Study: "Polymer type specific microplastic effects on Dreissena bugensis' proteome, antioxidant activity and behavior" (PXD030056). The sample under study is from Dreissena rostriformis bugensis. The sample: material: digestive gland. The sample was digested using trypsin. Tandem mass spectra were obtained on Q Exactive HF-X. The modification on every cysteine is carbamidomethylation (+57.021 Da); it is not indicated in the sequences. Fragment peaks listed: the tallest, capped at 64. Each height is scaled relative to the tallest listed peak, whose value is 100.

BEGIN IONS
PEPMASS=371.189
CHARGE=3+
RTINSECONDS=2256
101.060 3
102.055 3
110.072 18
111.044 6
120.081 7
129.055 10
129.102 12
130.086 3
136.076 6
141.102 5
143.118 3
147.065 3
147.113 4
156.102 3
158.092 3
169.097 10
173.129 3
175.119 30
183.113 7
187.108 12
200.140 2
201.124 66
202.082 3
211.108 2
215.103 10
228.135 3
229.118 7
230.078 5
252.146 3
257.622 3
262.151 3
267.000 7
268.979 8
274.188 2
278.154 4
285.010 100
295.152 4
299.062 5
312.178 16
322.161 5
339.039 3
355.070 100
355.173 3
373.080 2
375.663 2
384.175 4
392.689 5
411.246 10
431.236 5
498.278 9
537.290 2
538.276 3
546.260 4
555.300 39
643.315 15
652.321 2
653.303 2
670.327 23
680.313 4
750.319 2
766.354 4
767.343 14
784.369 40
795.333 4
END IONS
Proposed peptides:
  VDINDGSVHR, probability 0.99
Modified residues: none
Molecular formula: C45H74N16O17
Calculated monoisotopic mass: 1110.5418 Da
Bond coverage: 8 of 9
Neutral mass: 1110.545 Da
Peptide ends: one end was not made by the enzyme
Order not shown by the fragments: V1-D2
Peaks accounted for: 175.119: y1+, 312.178: y2+, 411.246: y3+, 498.278: y4+, 555.300: y5+, 278.154: y5++, 670.327: y6+, 784.369: y7+, 392.689: y7++, 215.103: b2+, 158.092: y1-NH3+, 295.152: y2-NH3+, 537.290: y5-H2O+, 538.276: y5-NH3+, 652.321: y6-H2O+, 653.303: y6-NH3+, 766.354: y7-H2O+, 767.343: y7-NH3+, 384.175: y7-NH3++, 187.108: a2+, 110.072: imm(H)